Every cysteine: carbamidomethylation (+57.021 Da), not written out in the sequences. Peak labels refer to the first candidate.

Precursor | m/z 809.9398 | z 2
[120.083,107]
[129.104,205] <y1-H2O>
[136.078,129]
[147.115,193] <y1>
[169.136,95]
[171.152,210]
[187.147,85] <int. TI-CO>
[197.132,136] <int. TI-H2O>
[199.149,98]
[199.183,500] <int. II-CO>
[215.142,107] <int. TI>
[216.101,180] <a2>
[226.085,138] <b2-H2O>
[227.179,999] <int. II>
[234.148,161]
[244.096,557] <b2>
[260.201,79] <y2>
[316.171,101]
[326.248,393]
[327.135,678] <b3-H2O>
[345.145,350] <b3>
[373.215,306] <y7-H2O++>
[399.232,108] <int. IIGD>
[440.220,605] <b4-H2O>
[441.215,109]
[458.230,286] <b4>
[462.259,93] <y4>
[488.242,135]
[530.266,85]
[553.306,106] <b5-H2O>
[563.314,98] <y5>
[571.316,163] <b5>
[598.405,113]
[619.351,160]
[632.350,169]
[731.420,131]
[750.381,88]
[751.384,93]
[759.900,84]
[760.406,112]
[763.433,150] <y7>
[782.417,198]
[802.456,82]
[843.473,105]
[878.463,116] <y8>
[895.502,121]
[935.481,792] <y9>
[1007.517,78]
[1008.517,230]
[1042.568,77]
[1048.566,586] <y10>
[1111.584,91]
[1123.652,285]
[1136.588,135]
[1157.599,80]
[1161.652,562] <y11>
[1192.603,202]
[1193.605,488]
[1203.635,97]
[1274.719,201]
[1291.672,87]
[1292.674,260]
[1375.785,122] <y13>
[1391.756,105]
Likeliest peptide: NETIIIGDSLTSDIK
Confidence in the match: almost certain, 99%
Modifications: none; Calculated monoisotopic mass: 1617.8461 Da; Matched intensity: 60%; Taxon: Brochothrix thermosphacta; Precursor neutral mass: 1617.865 Da; Residues whose order the peaks leave open: N1-E2, S9-L10, S12-D13
Looks chimeric with: KFDAAVVANADNTSELYSQAVSK [z=3] - y2 234.148, y6 619.351, b6 632.350, b7 731.420, y7 782.417, b8 802.456, y8 895.502, y10 1111.584

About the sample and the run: Enzyme used for proteolysis: trypsin. Acquisition: HCD on Q Exactive HF-X.